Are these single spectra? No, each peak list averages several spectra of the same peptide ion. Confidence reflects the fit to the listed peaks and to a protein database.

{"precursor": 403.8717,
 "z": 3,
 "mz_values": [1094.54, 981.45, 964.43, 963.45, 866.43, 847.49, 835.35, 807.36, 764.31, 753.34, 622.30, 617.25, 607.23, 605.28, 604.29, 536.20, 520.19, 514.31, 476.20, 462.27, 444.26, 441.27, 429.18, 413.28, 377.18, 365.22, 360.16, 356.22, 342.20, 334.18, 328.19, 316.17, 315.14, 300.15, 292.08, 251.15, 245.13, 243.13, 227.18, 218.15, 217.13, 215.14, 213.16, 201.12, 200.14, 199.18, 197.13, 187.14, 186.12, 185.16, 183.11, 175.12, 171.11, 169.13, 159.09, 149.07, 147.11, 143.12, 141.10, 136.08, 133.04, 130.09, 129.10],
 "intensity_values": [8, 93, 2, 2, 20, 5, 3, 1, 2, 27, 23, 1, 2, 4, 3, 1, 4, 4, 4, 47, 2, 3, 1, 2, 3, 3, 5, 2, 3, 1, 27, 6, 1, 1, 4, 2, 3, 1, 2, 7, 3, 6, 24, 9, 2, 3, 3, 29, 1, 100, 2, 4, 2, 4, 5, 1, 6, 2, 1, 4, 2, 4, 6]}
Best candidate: VIDLM[Oxidation]C[Carbamidomethyl]PFAK
ID confidence: high
Competing matches: none
Elemental formula: C54H88N12O15S2; Intensity explained: 52%; Cleavages seen: 8 of 9; Protein: ATP synthase subunit beta (atpD, P0ABB4); Order taken from the database: V1-I2
Ions assigned:
a2: 185.16
y4: 462.27
b3: 328.19
b2: 213.16
y5: 622.30
y2-NH3: 201.12
y2: 218.15
y1-H2O: 129.10
int(PFA): 316.17
y1: 147.11
y1-NH3: 130.09
y5-NH3: 605.28
int(C[Carbamidomethyl]PFA): 476.20
int(PF-CO): 217.13
int(PF): 245.13
b4: 441.27
int(IDL): 342.20
y3: 365.22
a4: 413.28
y4-H2O: 444.26
y2-H2O: 200.14
immonium C(cam): 133.04
y3^2: 183.11

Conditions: Sample: Escherichia coli. Tandem mass spectra were obtained by HCD.